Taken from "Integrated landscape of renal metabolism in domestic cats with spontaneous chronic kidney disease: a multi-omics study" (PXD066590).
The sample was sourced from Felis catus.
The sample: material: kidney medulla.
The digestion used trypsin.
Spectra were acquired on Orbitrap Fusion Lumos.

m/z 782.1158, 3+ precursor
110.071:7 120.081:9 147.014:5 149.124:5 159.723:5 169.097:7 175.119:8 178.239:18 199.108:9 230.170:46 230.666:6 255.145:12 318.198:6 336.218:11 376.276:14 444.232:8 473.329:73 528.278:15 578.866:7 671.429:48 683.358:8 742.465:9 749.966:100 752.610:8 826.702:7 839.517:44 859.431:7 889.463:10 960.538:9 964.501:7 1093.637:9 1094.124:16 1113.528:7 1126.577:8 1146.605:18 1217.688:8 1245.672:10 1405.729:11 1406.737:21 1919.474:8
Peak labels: 473.329 y2 | 671.429 y4 | 230.170 intact tag | 839.517 y6 | 1146.605 b9 | 376.276 y1 | 336.218 y4 2+ | 1245.672 b10 | 742.465 y5 | 960.538 b7 | 120.081 immonium F | 1093.637 y16 2+
Candidates, best first:
* GTVVMK[TMT6plex]DGEVIFPAPTPK[TMT6plex]	near certain
Modifications: a TMT 6/10/11-plex tag on K6 and a TMT 6/10/11-plex tag on K18 | Explained intensity: 47% | Cleavages seen: 9 of 17 | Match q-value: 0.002 | Source protein: proton-translocating NAD(P)(+) transhydrogenase (NNT, A0ABI7ZK95) | Stretches of unproven order: G1-T2, V3-D7, G8-E9, I11-F12, P15-T16